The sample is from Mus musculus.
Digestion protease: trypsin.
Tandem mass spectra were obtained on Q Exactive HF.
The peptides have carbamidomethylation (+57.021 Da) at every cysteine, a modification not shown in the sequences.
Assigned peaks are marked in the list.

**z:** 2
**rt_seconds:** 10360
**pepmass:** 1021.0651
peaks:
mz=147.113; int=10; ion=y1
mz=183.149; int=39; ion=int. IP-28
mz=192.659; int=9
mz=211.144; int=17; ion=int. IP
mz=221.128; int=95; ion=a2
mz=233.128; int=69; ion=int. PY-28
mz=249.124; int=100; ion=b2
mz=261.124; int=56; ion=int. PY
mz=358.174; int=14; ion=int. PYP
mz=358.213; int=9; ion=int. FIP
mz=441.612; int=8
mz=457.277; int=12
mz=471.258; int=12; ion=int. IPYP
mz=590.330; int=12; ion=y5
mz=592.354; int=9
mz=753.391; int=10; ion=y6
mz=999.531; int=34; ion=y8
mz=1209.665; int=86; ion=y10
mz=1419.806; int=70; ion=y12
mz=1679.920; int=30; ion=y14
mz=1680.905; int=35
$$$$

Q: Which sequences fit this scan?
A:
1. TFIPYPLPLFVYSWIGK	0.99